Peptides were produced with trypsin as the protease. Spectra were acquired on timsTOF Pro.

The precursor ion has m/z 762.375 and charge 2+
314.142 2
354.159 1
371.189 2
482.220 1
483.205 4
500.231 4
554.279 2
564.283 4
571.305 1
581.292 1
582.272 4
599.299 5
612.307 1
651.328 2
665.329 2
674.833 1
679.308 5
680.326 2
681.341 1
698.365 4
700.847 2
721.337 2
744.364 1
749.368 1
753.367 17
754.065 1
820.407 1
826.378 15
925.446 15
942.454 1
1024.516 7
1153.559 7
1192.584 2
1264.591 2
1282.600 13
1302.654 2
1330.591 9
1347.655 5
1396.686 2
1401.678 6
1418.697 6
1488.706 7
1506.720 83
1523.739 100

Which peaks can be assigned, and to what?
314.142 (y3) | 354.159 (b3-NH3) | 371.189 (b3) | 482.220 (b4-H2O) | 483.205 (b4-NH3) | 500.231 (b4) | 564.283 (y5) | 571.305 (a5) | 581.292 (b5-H2O) | 582.272 (b5-NH3) | 599.299 (b5) | 665.329 (b11-H2O(2+)) | 679.308 (y6) | 681.341 (b6-NH3) | 698.365 (b6) | 700.847 (b12-H2O(2+)) | 753.367 (p-H2O(2+)) | 826.378 (y7) | 925.446 (y8) | 942.454 (b8-H2O) | 1024.516 (y9) | 1153.559 (y10) | 1192.584 (b10-H2O) | 1264.591 (y11-H2O) | 1282.600 (y11) | 1347.655 (b11) | 1401.678 (b12-NH3) | 1418.697 (b12) | 1523.739 (p)

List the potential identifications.
* QLEEVVFDHLHAS, probability 99%

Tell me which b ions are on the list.
b3, b4, b5, b6, b11 and b12.

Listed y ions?
y3, y5, y6, y7, y8, y9, y10 and y11.

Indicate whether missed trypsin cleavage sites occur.
Zero missed sites.

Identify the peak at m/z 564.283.
It is y5 at m/z 564.283: the last 5 residues (HLHAS), charge 1+.